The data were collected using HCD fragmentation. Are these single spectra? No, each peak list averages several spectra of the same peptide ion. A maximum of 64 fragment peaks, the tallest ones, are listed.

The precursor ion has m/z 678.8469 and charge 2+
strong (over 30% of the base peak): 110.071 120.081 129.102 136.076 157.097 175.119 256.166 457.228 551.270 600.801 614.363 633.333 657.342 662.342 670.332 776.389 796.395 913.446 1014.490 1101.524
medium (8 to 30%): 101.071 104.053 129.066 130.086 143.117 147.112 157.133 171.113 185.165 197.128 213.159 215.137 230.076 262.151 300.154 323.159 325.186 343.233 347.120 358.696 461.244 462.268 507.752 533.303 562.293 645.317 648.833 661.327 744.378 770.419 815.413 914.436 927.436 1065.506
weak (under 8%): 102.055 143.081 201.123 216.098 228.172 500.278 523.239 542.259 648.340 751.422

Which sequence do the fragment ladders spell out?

Precursor m/z 678.8469 at 2+ works out to 1355.679 Da neutral mass.

From the C-terminus, the y series, with water plus one proton (19.018) as its origin:
y1 175.119: +156.101 = R
y2 262.151: +87.032 = S
y4 462.268: +200.117 = a gap that fits L/I + S, or T + V (order open)
y5 533.303: +71.035 = A
y6 662.342: +129.039 = E
y7 776.389: +114.047 = N
y8 913.446: +137.057 = H
y9 1014.490: +101.044 = T
y10 1101.524: +87.034 = S
Last y ion to whole peptide (MH+): 255.16 = a gap that fits R + V (order open)

The b ladder begins at 1.007 (a proton) and is read from the N-terminus:
b ion 157.097: +156.090 = a gap that fits R, or G + V (order open)
b ion 256.166: +99.069 = V

So far the sequence reads [gap 156.090]VSTHNEA[gap 200.117]SR, with masses in place of the unread parts.

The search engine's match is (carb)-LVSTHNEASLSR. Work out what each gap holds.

The gap of 156.090 is (carb)-L, calculated 156.090.
The gap of 200.117 is SL, calculated 200.116.
Peptide mass: 1355.679 Da (calculated).

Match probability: 99%
Annotated peaks: 1101.524 = y10, 776.389 = y7, 457.228 = y8^2, 913.446 = y8, 129.102 = a1, 551.270 = y10^2, 157.097 = b1, 110.071 = immonium H, 175.119 = y1, 600.801 = y11^2, 662.342 = y6, 256.166 = b2, 1014.490 = y9, 670.332 = precursor-NH3^2, 533.303 = y5, 914.436 = y8+i, 462.268 = y4, 507.752 = y9^2, 645.317 = y6-NH3, 262.151 = y2, 323.159 = y6-NH3^2, 325.186 = b3-H2O, 542.259 = y10-H2O^2, 228.172 = a2, 102.055 = immonium E, 201.123 = int. SL